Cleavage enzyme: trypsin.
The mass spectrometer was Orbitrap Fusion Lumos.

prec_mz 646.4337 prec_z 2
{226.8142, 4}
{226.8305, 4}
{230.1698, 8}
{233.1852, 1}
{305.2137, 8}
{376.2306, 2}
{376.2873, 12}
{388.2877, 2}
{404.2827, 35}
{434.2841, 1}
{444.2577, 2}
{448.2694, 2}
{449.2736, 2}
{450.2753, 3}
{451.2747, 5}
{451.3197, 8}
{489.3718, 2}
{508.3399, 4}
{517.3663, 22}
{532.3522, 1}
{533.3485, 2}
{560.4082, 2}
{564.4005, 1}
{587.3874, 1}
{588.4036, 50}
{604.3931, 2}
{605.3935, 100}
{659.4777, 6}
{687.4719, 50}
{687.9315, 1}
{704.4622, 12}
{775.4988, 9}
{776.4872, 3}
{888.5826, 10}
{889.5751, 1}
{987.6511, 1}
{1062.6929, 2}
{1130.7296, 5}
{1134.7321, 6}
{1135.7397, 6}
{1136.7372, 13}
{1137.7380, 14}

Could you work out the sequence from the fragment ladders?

The 2+ precursor at m/z 646.4337 corresponds to a neutral mass of 1290.853 Da.

y series | from C-terminus | start H2O + H+ (19.018):
y1 451.3197: +432.3019 = K(+304.21)
y2 508.3399: +57.0202 = G
y3 605.3935: +97.0536 = P
y4 704.4622: +99.0687 = V
y5 775.4988: +71.0366 = A
y6 888.5826: +113.0838 = L/I
Between the last y ion and the whole peptide (MH+): 403.28 = V with the terminal +304.21

Reading the b ions from the N-terminus, with a proton (1.007) as the start:
b1 404.2827: +403.2754 = V with the terminal +304.21
b2 517.3663: +113.0836 = L/I
b3 588.4036: +71.0373 = A
b4 687.4719: +99.0683 = V
Interval from the last b ion to the full peptide (MH+ less H2O): 586.38 = a gap that this step does not resolve

Result: [TMTpro]-VIAVPGK[TMTpro], 1290.852 Da (calculated). Caveat: nothing in these steps tells L from I.

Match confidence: almost certain, 99%
Peak identities: 451.3197 = y1 +K[TMTpro]; 508.3399 = y2 +G; 605.3935 = y3 +P; 704.4622 = y4 +V; 775.4988 = y5 +A; 888.5826 = y6 +I; 404.2827 = b1 +[TMTpro]-V; 517.3663 = b2 +I; 588.4036 = b3 +A; 687.4719 = b4 +V; 587.3874 = y3-H2O; 376.2873 = a1; 489.3718 = a2; 560.4082 = a3; 659.4777 = a4; 305.2137 = tag ion